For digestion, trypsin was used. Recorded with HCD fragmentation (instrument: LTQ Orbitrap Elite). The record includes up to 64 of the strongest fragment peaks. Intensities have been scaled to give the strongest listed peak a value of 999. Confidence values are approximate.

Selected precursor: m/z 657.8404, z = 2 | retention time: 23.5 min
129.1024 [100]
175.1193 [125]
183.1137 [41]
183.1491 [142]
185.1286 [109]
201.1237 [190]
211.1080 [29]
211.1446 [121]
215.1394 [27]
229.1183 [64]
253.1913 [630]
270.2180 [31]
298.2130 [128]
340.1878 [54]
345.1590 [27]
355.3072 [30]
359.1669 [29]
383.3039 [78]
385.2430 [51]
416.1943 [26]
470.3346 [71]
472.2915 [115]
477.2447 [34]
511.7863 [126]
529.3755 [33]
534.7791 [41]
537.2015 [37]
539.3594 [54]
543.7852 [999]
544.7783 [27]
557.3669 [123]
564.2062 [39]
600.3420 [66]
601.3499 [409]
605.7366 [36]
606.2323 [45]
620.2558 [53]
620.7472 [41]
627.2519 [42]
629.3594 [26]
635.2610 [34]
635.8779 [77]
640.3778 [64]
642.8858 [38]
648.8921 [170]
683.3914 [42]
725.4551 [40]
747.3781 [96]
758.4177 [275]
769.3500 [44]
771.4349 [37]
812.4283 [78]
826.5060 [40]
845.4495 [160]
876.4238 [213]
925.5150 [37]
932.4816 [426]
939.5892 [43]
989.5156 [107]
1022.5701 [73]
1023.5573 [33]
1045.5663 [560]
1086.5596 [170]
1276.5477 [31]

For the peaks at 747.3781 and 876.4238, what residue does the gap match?
Peak-to-peak difference 129.0457; matches glutamate (E), residue mass 129.0426.

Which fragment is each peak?
543.7852: y9 2+ | 876.4238: y7 | 201.1237: a2 | 1086.5596: y9 | 511.7863: y9-CH4SO 2+ | 175.1193: y1 | 472.2915: y4 | 989.5156: y8 | 747.3781: y6 | 812.4283: y7-CH4SO | 1022.5701: y9-CH4SO | 600.3420: y5 | 229.1183: b2 | 340.1878: internal PLE | 534.7791: y9-H2O 2+ | 925.5150: y8-CH4SO | 211.1080: b2-H2O

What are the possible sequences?
EVPLEM(ox)QPTVR
Estimated probability: 0.99

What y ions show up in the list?
y1, y4, y5, y6, y7, y8 and y9.